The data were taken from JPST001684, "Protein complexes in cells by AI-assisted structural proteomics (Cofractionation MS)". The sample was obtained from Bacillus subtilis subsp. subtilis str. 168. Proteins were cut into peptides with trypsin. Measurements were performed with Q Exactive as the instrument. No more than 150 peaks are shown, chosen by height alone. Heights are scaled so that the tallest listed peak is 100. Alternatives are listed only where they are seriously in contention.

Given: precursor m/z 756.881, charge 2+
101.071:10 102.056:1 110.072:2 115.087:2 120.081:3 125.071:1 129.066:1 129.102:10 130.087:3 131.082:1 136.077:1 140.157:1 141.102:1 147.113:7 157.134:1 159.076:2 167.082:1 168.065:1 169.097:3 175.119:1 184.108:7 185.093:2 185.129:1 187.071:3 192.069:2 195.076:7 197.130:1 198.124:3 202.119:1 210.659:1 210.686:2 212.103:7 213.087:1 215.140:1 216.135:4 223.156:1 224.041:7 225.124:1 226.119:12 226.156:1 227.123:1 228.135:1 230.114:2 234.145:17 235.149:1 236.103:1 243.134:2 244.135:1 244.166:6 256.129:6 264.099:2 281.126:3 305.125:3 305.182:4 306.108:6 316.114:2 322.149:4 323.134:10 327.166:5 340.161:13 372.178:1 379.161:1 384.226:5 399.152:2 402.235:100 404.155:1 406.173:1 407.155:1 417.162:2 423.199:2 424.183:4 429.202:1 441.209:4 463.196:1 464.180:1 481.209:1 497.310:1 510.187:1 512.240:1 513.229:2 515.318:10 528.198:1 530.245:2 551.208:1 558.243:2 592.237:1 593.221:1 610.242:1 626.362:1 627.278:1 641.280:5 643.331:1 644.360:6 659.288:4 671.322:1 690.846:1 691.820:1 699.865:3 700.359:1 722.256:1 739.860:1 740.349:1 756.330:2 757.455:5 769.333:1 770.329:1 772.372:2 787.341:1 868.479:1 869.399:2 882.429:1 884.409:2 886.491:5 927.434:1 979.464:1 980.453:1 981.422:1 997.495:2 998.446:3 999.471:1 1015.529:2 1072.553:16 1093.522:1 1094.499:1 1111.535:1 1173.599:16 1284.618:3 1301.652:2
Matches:
1. NPQTGEEIEIPASK, probability 0.99
Modified residues: none
Monoisotopic mass: 1511.7468 Da
Matched intensity: 76%
Cleavages seen: 12 of 13
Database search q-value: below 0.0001
Species: Bacillus subtilis
Observed mass: 1511.747 Da
Fragment matches: {"101.071": "imm(Q)", "102.056": "imm(E)", "129.102": "y(1)-H2O+", "130.087": "y(1)-NH3+", "131.082": "internal-TG-CO", "141.102": "internal-PA-CO", "147.113": "y(1)+", "159.076": "internal-TG", "169.097": "internal-PA", "184.108": "a(2)+", "187.071": "internal-GE", "195.076": "b(2)-NH3+", "198.124": "internal-PQ-CO", "202.119": "internal-QT-CO", "212.103": "b(2)+", "215.140": "internal-EI-CO", "216.135": "y(2)-H2O+", "225.124": "internal-EI-H2O", "226.119": "internal-PQ", "227.123": "internal-PQ M+1", "230.114": "internal-QT", "234.145": "y(2)+", "235.149": "y(2)+ M+1", "243.134": "internal-EI", "256.129": "internal-PAS", "305.182": "y(3)+", "316.114": "internal-GEE", "322.149": "b(3)-H2O+", "323.134": "b(3)-NH3+", "327.166": "internal-PQT", "340.161": "b(3)+", "372.178": "internal-EEI", "384.226": "y(4)-H2O+", "402.235": "y(4)+", "417.162": "internal-TGEE", "423.199": "b(4)-H2O+", "424.183": "b(4)-NH3+", "429.202": "internal-GEEI", "441.209": "b(4)+", "481.209": "b(5)-NH3+", "497.310": "y(5)-H2O+", "513.229": "internal-PQTGE", "515.318": "y(5)+", "610.242": "b(6)-NH3+", "627.278": "b(6)+", "644.360": "y(6)+", "699.865": "y(13)++", "868.479": "y(8)-H2O+", "869.399": "b(8)+", "886.491": "y(8)+", "981.422": "b(9)-NH3+", "998.446": "b(9)+", "1015.529": "y(9)+", "1072.553": "y(10)+", "1093.522": "b(10)-H2O+", "1094.499": "b(10)-NH3+", "1111.535": "b(10)+", "1173.599": "y(11)+", "1301.652": "y(12)+"}